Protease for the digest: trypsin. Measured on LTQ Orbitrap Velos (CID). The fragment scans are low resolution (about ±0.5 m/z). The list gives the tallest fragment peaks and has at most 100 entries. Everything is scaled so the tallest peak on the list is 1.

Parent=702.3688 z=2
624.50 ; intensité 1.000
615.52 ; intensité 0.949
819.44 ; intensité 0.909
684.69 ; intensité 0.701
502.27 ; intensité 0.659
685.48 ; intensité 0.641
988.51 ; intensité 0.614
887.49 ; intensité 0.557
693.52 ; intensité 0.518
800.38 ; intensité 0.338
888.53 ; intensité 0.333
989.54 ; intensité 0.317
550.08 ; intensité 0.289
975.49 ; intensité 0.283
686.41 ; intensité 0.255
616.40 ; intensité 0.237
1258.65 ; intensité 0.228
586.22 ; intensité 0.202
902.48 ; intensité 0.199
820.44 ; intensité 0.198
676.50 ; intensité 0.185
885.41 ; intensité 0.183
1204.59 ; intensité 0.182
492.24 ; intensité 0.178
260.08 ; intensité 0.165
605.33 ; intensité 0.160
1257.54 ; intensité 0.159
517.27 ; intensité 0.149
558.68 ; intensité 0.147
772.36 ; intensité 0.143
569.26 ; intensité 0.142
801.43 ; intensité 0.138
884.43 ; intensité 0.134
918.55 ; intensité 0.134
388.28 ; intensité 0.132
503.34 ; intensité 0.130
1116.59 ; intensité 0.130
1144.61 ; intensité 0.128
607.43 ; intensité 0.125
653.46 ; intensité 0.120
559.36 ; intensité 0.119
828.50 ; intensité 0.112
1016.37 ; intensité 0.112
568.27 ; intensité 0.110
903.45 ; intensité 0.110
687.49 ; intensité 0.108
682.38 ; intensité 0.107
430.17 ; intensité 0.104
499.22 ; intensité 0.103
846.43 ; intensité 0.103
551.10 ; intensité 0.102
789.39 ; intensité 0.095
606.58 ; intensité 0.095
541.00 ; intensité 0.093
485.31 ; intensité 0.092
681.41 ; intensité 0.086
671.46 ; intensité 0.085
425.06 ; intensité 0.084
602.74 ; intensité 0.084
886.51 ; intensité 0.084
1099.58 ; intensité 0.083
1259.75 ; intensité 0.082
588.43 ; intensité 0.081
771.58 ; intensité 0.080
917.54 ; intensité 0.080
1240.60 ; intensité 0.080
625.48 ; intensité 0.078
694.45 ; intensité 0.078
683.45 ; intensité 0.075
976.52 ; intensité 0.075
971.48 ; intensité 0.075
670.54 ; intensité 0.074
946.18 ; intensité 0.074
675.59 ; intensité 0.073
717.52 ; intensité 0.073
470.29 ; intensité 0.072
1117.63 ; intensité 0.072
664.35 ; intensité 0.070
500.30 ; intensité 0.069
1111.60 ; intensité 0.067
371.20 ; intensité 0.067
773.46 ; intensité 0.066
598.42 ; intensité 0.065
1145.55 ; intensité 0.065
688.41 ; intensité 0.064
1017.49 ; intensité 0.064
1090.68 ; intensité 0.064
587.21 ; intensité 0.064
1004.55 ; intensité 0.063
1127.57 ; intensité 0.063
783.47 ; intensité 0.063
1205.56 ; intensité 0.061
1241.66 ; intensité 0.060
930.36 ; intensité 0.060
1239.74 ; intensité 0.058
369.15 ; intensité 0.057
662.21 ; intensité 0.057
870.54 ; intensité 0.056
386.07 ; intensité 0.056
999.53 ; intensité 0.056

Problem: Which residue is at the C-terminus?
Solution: Lysine, written K.

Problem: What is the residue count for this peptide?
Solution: The peptide has 13 residues.

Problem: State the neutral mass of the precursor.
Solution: 1402.723 Da, calculated as (m/z − 1.00728) × 2.

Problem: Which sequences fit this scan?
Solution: GVMQTSNALNQLK 0.99

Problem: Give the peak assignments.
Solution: y(11)++ = 624.50, y(5) or y(11)-H2O++ = 615.52, y(4) = 502.27, y(9) = 988.51, y(8) = 887.49, precursor-H2O++ = 693.52, y(7) = 800.38, y(8) iso1 = 888.53, y(9) iso1 = 989.54, y(6) = 686.41, b(6)-H2O = 586.22, b(9) = 902.48, b(9)-NH3 = 885.41, a(3) or y(2) = 260.08, b(12) = 1257.54, b(5) = 517.27, b(8)-NH3 = 772.36, y(7) iso1 = 801.43, b(9)-H2O = 884.43, y(3) = 388.28, y(4) iso1 = 503.34, y(10) = 1116.59, b(11) = 1144.61, b(10) = 1016.37, b(9) iso1 = 903.45, y(6) iso1 = 687.49, b(5)-H2O = 499.22, b(8) = 789.39, b(9)-NH3 iso1 = 886.51, y(10)-NH3 = 1099.58, b(12)-NH3 = 1240.60, y(9)-NH3 = 971.48, y(10) iso1 = 1117.63, y(3)-NH3 = 371.20, b(8)-NH3 iso1 = 773.46, y(5)-NH3 = 598.42, b(11) iso1 = 1145.55, b(10) iso1 = 1017.49, b(11)-NH3 = 1127.57, y(7)-NH3 = 783.47, b(12)-NH3 iso1 = 1241.66, b(12)-H2O = 1239.74, y(8)-NH3 = 870.54, b(10)-NH3 = 999.53

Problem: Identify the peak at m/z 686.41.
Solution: What appears at m/z 686.41 is y(6), namely the last 6 residues (ALNQLK), charge 1+.

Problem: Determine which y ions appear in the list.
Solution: y3, y4, y6, y7, y8, y9, y10 and y11.

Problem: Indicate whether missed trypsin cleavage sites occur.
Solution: The peptide contains none.

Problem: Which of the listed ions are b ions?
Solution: b5, b8, b9, b10, b11 and b12.